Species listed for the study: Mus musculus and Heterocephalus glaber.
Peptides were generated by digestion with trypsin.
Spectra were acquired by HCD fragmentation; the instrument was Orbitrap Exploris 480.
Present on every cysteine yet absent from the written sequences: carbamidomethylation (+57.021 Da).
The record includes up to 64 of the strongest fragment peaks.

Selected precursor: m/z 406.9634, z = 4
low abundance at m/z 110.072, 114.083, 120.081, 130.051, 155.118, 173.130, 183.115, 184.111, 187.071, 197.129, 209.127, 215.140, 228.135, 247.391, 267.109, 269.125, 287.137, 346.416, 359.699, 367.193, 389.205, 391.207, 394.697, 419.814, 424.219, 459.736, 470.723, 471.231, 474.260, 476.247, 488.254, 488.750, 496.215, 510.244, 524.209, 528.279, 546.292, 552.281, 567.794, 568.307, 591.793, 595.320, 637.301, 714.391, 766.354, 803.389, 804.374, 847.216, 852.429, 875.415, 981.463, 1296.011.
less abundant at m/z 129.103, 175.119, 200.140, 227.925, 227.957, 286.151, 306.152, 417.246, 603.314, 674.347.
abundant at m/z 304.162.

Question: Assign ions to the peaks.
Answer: 175.12 = y1 +R, 304.16 = y2 +E, 417.25 = y3 +I, 209.13 = y3(2+), 546.29 = y4 +E, 603.31 = y5 +G, 674.35 = y6 +A, 803.39 = y7 +E, 470.72 = y8(2+) +H, 591.79 = y10(2+) +LE, 228.14 = b2 +NL, 476.25 = b8(2+), 286.15 = y2-18, 287.14 = y2-17, 528.28 = y4-18, 200.14 = a2, 187.07 = internal GE, 267.11 = internal EH, 110.07 = H immonium

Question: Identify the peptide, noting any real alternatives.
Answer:
  NLSKLEHEAGEIER, probability 99%

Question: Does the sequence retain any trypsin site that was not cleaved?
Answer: The missed-cleavage count is 1, with no cut after K4.